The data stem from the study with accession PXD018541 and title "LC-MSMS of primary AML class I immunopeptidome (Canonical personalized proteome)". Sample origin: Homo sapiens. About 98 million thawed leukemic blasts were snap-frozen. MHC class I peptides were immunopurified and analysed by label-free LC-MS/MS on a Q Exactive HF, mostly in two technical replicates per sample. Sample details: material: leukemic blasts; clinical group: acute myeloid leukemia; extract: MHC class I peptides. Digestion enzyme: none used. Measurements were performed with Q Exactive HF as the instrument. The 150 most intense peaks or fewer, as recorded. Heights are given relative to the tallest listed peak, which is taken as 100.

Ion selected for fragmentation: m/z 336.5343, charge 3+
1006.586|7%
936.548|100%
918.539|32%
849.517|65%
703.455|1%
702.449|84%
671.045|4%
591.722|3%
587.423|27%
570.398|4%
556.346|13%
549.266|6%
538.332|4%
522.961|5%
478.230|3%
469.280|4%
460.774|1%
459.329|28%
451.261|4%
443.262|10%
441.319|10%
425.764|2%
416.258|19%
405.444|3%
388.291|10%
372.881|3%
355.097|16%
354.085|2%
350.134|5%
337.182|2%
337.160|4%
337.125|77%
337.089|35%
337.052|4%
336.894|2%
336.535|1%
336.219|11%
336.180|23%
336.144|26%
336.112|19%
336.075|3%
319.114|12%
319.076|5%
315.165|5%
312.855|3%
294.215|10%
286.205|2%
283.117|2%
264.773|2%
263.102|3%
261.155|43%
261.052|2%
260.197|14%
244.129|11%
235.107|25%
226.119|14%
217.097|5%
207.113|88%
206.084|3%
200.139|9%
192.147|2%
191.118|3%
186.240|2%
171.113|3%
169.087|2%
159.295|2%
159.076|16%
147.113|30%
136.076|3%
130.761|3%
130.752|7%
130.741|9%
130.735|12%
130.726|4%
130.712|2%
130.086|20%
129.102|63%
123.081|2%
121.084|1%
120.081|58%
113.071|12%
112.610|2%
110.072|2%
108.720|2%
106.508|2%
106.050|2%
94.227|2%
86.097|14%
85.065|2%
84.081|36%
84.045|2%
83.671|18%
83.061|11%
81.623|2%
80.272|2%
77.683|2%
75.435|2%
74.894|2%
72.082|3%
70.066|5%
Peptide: ASFDKAKLK
Match probability: 99%
Modified residues: none
Chemical formula: C46H78N12O13
Error: -0.1 ppm
Cleavages seen: 8 of 8
From protein: Thymosin beta-10 (TMSB10, P63313)
Location: 11-19
Taxon: Homo sapiens
Stretches of unproven order: none
Ions assigned: 147.113 y1 | 260.197 y2 | 388.291 y3 | 459.329 y4 | 587.423 y5 | 294.215 y5 2+ | 702.449 y6 | 849.517 y7 | 936.548 y8 | 312.855 y8 3+ | 159.076 b2 | 549.266 b5 | 129.102 y1-H2O | 130.086 y1-NH3 | 441.319 y4-H2O | 570.398 y5-NH3 | 416.258 y7-H2O 2+ | 918.539 y8-H2O | 336.535 precursor 3+ | 200.139 int. KA | 207.113 int. SF-CO | 217.097 int. SF-H2O | 235.107 int. SF | 244.129 int. DK | 263.102 int. FD | 315.165 int. DKA | 350.134 int. SFD | 443.262 int. DKAK | 478.230 int. SFDK | 84.081 imm. K-NH3 | 86.097 imm. L/I | 120.081 imm. F | 121.084 imm. F isotope | 703.455 y6 isotope